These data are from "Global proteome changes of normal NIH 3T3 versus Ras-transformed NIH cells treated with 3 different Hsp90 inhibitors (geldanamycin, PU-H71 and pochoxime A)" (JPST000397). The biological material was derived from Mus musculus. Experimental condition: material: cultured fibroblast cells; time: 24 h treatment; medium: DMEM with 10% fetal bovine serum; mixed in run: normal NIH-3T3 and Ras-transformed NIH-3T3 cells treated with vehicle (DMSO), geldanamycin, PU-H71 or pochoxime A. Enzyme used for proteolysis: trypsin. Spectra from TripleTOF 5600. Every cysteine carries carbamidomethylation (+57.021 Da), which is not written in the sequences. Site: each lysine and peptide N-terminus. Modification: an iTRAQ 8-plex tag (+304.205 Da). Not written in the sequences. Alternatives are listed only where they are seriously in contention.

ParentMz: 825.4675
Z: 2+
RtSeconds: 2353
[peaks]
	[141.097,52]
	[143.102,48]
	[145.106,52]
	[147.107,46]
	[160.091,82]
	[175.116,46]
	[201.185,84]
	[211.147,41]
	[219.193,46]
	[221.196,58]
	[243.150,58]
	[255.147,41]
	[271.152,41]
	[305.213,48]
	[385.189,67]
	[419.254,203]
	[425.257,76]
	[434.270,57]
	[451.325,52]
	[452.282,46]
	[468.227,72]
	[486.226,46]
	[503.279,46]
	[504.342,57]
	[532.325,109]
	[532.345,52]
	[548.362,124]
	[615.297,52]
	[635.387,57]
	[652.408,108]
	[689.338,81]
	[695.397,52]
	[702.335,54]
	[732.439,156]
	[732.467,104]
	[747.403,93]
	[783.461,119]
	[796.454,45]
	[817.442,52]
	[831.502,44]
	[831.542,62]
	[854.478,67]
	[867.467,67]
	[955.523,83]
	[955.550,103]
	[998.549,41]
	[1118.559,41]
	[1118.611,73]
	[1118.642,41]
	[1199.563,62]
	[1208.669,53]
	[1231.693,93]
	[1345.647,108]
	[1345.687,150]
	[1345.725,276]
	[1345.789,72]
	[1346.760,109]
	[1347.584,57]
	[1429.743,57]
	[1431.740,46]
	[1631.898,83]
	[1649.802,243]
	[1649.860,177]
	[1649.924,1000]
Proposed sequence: NLYTAMPLPIGR, confident
PTMs: only the fixed ones
Elemental formula: C68[13C]7H124N19[15N]O19S
Share of listed intensity explained: 21%
Protein match: Protein argonaute-2 (Ago2, Q8CJG0)
Location: 100-111
Observed mass: 1648.920 Da
Ions assigned: y1 = 175.116; intact tag = 305.213; b1 = 419.254; y4-NH3 = 425.257; a2 = 504.342; b2 = 532.345; y6-NH3 = 635.387; y6 = 652.408; b3 = 695.397; y7 = 783.461; b4 = 796.454; y8 = 854.478; y9 = 955.550; y10 = 1118.611; b8 = 1208.669; y11 = 1231.693